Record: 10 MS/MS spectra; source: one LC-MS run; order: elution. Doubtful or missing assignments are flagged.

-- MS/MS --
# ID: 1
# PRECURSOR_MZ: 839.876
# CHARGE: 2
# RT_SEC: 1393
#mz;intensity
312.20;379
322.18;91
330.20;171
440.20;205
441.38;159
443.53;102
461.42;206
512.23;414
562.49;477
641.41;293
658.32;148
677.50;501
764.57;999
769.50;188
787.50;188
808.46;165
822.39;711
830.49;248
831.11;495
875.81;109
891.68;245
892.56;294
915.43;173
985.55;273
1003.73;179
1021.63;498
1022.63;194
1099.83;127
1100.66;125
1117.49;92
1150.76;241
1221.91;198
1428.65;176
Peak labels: 312.20 b_3-NH3, 440.20 b_4-H2O, 461.42 y_4, 562.49 y_5, 641.41 b_6-NH3, 658.32 b_6, 677.50 y_6, 764.57 y_7, 769.50 b_7-H2O, 787.50 b_7, 831.11 precursor-H2O++, 892.56 y_8, 915.43 b_8, 985.55 b_9-NH3, 1021.63 y_9, 1022.63 y_9 M+1, 1117.49 b_10, 1150.76 y_10, 1428.65 b_13-NH3
Match: QAEEAEEQSN(+0.98)TNLSK (prob. 98%)
Modified residues: deamidation on N10; Cleavages seen: 7 of 14; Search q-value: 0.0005; Taxon: Mus musculus; Precursor neutral mass: 1677.737 Da

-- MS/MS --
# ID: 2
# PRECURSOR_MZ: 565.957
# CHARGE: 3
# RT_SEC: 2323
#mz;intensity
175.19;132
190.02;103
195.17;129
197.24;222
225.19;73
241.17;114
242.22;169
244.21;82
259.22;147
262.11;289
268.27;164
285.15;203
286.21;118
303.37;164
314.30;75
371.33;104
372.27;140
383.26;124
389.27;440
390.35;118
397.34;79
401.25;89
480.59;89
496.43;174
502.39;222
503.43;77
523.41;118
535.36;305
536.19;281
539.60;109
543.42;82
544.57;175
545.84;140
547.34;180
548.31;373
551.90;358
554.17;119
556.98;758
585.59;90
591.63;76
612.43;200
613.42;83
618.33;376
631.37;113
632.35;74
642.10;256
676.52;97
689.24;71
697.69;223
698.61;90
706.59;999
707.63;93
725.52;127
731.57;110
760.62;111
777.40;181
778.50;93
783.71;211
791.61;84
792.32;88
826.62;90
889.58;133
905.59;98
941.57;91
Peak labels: 285.15 b_2 or y_2-H2O, 303.37 y_2, 389.27 y_6++, 397.34 b_3-NH3, 401.25 y_3-NH3, 547.34 y_4, 585.59 y_9++, 642.10 y_10++, 676.52 y_5, 697.69 b_11++ or y_11-H2O++, 706.59 y_11++, 777.40 y_6, 778.50 y_6 M+1, 791.61 b_6, 905.59 y_7
Match: (+43.01)-IKELTYQTEEDRK (prob. 55%) or IK(+43.01)ELTYQTEEDRK (prob. 30%)
Localization is not certain.
Taxon: Mus musculus; Precursor neutral mass: 1694.849 Da

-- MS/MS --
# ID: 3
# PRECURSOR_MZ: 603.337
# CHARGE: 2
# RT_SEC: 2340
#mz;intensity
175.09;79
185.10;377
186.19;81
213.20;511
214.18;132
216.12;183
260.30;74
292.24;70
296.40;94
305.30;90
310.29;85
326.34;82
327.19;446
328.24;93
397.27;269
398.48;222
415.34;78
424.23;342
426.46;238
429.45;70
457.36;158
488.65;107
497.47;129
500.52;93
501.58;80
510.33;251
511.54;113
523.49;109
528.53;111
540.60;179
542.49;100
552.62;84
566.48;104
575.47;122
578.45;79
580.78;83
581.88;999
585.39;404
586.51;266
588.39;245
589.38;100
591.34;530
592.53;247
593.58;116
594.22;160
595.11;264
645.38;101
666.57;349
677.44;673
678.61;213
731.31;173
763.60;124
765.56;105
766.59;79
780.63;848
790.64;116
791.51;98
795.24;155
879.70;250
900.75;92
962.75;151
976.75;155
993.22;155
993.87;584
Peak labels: 185.10 a_2, 213.20 b_2, 292.24 y_2-H2O, 310.29 y_2 or b_3-NH3, 327.19 b_3, 424.23 y_3, 426.46 b_4, 497.47 y_8++, 523.49 b_5-NH3, 540.60 b_5, 578.45 y_4-NH3, 666.57 y_5, 763.60 y_6-NH3, 765.56 b_7-NH3, 780.63 y_6, 879.70 y_7, 993.87 y_8
Match: VINVNAK(+43.01)NYK (prob. 90%)
Modified residues: carbamylation on K7; Cleavages seen: 5 of 9; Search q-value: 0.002; Taxon: Mus musculus; Precursor neutral mass: 1204.659 Da

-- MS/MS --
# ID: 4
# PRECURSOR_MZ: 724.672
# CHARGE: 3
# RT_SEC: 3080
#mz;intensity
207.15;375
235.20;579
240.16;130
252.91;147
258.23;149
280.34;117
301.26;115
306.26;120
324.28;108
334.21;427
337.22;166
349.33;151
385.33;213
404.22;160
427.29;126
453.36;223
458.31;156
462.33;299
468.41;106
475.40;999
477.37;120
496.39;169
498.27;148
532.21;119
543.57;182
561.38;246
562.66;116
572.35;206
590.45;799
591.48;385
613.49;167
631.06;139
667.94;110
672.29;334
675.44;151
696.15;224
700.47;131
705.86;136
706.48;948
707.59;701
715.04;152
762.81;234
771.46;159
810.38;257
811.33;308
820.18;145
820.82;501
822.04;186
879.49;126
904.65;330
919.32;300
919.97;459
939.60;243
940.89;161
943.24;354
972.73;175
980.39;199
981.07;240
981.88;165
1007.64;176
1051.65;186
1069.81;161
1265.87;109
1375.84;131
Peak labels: 258.23 y_2-H2O, 385.33 b_4-H2O, 404.22 y_3, 458.31 y_4-NH3, 475.40 y_4, 532.21 b_5, 572.35 y_5-H2O, 590.45 y_5, 591.48 y_5 M+1, 700.47 y_6-H2O, 706.48 y_12++, 820.82 y_14++, 904.65 y_8, 939.60 b_17-H2O++, 1051.65 b_9
Match: GTEDEVEKYSESVKDAQEK at M+1 (prob. 30%)
Precursor neutral mass: 2170.994 Da (M+1 peak)

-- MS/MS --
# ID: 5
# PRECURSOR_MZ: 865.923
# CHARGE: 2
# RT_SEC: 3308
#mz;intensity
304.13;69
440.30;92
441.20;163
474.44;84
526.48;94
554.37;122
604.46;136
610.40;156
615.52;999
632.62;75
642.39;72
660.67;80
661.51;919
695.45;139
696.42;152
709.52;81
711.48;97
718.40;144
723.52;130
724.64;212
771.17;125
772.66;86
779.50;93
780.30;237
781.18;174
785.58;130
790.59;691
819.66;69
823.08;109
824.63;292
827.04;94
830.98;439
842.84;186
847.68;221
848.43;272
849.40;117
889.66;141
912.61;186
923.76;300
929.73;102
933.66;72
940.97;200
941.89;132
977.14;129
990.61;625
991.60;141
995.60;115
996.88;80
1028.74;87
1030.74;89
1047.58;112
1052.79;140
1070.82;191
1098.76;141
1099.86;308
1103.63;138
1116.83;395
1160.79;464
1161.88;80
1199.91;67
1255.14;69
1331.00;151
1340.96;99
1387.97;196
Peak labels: no ion series assigned
Match: no confident match
Precursor neutral mass: 1729.831 Da

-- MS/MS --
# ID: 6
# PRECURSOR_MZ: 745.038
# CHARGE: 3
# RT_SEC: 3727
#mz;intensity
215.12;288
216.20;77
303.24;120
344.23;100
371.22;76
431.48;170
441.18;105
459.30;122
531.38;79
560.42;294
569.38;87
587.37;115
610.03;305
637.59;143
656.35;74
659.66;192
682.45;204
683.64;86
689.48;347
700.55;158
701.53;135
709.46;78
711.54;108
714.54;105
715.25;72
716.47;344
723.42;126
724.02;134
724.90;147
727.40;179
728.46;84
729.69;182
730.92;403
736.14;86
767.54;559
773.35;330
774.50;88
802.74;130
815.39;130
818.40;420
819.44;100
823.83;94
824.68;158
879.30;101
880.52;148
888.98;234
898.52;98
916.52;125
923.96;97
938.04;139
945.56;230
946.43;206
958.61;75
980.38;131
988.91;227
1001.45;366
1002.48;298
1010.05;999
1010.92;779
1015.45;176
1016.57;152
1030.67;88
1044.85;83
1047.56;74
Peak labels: 215.12 b_2, 303.24 y_2, 344.23 b_3, 431.48 y_3, 459.30 b_4, 560.42 y_4, 569.38 b_5-H2O, 587.37 b_5, 610.03 y_9++, 659.66 y_10++, 682.45 b_6-H2O, 683.64 b_6-H2O M+1, 689.48 y_5, 700.55 b_6, 724.02 y_11++, 767.54 y_12++, 773.35 b_13++, 818.40 y_6, 819.44 y_6 M+1, 898.52 b_8-H2O, 916.52 b_8, 945.56 y_15++, 1010.05 y_16++, 1015.45 b_9, 1047.56 y_8
Match: TLEDQLSEVK(+43.01)TKEEEQQR (prob. 85%)
Modified residues: carbamylation on K10; Cleavages seen: 14 of 17; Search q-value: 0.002; Taxon: Mus musculus; Precursor neutral mass: 2232.092 Da

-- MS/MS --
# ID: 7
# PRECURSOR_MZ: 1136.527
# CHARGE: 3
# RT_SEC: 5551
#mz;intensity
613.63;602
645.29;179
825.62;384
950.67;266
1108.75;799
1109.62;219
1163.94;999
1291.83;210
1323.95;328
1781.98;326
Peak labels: 613.63 y_5, 825.62 y_7, 1108.75 b_8, 1109.62 b_8 M+1, 1163.94 y_11, 1291.83 b_22++, 1323.95 y_12, 1781.98 y_16
Match: LMNERDYWPGYAEGNTWC(+57.02)PGALPDPEIVR at M+1 (prob. 55%)
Precursor neutral mass: 3406.559 Da (M+1 peak)

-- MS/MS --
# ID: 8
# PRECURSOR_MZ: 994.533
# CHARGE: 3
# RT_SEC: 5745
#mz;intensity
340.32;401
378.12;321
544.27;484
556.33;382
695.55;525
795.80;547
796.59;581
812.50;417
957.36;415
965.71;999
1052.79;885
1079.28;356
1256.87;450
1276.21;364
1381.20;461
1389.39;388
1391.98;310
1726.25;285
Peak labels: 795.80 y_13++, 965.71 y_16++, 1052.79 b_9, 1079.28 y_18++, 1256.87 y_21++, 1391.98 b_12
Match: LLGWIQNKVPQ(+0.98)LPITNFNRDWQDGK (prob. 20%) or LLGWIQNKVPQLPITNFN(+0.98)RDWQDGK (prob. 15%) or LLGWIQNKVPQLPITN(+0.98)FNRDWQDGK (prob. 10%) or LLGWIQNKVPQLPITNFNRDWQ(+0.98)DGK (prob. 5%)
Localization is not certain.
Precursor neutral mass: 2980.577 Da

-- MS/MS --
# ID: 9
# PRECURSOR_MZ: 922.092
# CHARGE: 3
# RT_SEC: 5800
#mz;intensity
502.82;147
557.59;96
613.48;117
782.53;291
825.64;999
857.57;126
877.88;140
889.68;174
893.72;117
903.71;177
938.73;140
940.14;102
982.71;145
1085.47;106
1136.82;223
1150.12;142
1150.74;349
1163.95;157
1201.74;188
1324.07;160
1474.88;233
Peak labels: 613.48 y_5, 782.53 b_6, 825.64 y_7, 877.88 b_15++, 938.73 y_8, 982.71 b_8 or y_18-H2O++, 1150.12 y_21++, 1163.95 y_11
Match: DYWPGYAEGNTWC(+57.02)PGALPDPEIVR at M+1 (prob. 90%)
Modified residues: carbamidomethylation on C13; Cleavages seen: 7 of 23; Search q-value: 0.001; Taxon: Mus musculus; Precursor neutral mass: 2763.254 Da (M+1 peak)

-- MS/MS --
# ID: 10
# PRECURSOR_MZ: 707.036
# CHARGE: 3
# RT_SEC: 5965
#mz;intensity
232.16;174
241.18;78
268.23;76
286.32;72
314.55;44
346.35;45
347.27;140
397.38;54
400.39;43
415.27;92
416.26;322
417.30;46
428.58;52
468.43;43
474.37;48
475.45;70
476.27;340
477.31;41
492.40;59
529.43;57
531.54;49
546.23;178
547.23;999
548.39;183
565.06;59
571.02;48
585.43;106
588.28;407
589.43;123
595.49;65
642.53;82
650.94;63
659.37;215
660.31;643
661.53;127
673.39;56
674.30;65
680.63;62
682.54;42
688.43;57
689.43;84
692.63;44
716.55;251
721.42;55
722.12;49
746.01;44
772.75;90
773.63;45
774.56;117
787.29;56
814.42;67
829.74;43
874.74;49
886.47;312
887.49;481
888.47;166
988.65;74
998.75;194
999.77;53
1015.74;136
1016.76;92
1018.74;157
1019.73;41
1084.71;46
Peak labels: 232.16 y_2, 241.18 b_2-NH3, 347.27 y_3, 474.37 b_4-H2O, 476.27 y_4, 477.31 y_4 M+1, 492.40 b_4, 547.23 y_5, 548.39 y_5 M+1, 660.31 y_6, 814.42 y_15++, 887.49 y_8, 888.47 y_8 M+1, 988.65 b_9, 1018.74 y_9, 1019.73 y_9 M+1
Match: EKFSPLTANLMNLLAEN(+0.98)GR (prob. 98%)
Modified residues: deamidation on N17; Cleavages seen: 9 of 18; Taxon: Mus musculus; Precursor neutral mass: 2118.086 Da

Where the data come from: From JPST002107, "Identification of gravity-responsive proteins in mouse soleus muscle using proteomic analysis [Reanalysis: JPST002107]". Sample species: Mus musculus. Soleus muscle proteins, apparently split into soluble and insoluble fractions, tryptic digestion, LC-MS/MS data-dependent acquisition on LTQ Orbitrap Elite; Mascot search against UniProt, 1% FDR; label-free quantification in Progenesis. The protease here was trypsin. Fragmentation by CID; spectra measured on LTQ Orbitrap Elite. The fragment scans are low resolution (about ±0.5 m/z).